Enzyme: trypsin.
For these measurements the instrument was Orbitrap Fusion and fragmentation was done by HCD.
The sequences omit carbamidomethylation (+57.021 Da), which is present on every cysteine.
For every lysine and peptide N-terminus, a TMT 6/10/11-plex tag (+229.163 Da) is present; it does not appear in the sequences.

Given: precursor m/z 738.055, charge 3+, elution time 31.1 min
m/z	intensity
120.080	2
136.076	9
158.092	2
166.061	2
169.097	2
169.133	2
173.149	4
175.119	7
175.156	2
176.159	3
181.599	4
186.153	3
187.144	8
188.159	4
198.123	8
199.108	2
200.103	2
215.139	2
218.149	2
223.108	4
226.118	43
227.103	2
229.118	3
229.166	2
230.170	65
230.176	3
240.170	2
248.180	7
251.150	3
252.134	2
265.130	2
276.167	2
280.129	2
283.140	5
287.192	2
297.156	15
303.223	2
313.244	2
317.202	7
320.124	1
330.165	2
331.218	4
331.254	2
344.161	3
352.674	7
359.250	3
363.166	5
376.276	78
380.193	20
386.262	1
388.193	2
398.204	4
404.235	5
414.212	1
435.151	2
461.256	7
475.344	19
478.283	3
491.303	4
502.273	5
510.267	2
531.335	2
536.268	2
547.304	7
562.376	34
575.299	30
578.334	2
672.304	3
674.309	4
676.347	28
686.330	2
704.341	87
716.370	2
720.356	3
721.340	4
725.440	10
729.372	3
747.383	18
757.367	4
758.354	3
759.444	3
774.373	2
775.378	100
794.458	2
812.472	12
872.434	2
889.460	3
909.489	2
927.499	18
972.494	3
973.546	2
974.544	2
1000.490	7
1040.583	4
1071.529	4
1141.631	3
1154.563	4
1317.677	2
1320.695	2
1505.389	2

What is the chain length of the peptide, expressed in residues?
Length: 17 residues.

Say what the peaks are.
376.276 y1 +K
475.344 y2 +V
562.376 y3 +S
725.440 y4 +Y
812.472 y5 +S
927.499 y6 +D
1040.583 y7 +I
1141.631 y8 +T
317.202 b1 +S
404.235 b2 +S
461.256 b3 +G
575.299 b4 +N
704.341 b5 +E
775.378 b6 +A
872.434 b7 +P
1000.490 b8 +Q
1071.529 b9 +A
359.250 y1-NH3
794.458 y5-H2O
909.489 y6-H2O
686.330 b5-H2O
757.367 b6-H2O
758.354 b6-NH3
1154.563 b10-H2O
547.304 a4
676.347 a5
747.383 a6
972.494 a8
169.097 int(AP)
187.144 int(TI-CO)
198.123 int(PQ-CO)
200.103 int(QA)
215.139 int(TI)
226.118 int(PQ)
229.118 int(ID)
297.156 int(APQ)
330.165 int(TID)
398.204 int(PQAT)
136.076 imm. Y
230.170 whole tag

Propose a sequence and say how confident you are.
SSGNEAPQATIDSYSVK, very high, 99%

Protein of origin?
Transforming, acidic coiled-coil containing protein 1 (Tacc1, A0ABK0LGK2), residues 139 to 155.